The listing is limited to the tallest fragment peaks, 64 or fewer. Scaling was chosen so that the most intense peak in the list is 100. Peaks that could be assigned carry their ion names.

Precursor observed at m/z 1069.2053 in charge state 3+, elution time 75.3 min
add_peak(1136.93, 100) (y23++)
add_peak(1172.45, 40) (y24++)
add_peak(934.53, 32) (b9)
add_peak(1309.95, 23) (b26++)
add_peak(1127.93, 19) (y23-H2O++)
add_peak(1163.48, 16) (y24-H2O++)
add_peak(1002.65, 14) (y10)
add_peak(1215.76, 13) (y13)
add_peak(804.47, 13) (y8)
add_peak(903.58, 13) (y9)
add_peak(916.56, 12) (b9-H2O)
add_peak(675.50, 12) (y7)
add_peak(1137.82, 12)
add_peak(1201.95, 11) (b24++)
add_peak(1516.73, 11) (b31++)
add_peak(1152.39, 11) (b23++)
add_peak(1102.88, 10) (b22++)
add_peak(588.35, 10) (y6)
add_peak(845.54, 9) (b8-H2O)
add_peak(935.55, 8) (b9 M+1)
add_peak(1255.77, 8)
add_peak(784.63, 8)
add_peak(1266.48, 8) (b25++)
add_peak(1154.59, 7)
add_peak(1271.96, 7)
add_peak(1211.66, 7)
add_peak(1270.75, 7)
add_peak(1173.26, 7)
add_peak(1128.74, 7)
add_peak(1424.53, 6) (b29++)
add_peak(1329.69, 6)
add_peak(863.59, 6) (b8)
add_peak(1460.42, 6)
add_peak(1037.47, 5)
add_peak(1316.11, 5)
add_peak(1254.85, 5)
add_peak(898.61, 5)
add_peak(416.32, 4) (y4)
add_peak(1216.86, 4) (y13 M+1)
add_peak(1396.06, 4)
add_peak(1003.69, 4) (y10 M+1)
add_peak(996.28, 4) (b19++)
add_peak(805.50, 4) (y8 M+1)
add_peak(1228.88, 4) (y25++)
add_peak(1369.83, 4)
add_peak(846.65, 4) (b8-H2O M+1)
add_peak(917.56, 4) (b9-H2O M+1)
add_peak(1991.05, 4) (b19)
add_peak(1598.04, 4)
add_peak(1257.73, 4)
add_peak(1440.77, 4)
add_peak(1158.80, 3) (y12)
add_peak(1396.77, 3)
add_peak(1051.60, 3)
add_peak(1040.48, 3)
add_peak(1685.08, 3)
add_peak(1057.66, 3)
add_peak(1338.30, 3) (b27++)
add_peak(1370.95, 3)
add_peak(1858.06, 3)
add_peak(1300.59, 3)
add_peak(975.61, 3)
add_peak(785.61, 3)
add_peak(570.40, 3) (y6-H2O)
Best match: DEAFLSSLAPNYGGNLDIIGGVVVESGDGALR
Assignment confidence: 90%
Calculated mass: 3204.5939 Da; Precursor mass error: +0.1 ppm; Explained intensity: 74%; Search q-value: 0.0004; Neutral mass: 3204.594 Da

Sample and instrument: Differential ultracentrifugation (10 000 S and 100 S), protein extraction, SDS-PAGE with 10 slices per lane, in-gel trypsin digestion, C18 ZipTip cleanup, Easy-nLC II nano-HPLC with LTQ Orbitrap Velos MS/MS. Sample conditions: run type: fraction series; organism: Methanosaeta and Candidatus Velamenicoccus archaeovorus (enrichment culture); material: cells; medium: methanogenic medium with limonene as carbon source; fraction: gel slice 10. The proteins were cleaved with trypsin. The fragmentation method was CID, and the measurements were made on LTQ Orbitrap Velos. Expect fragment mass errors of up to 0.5 m/z.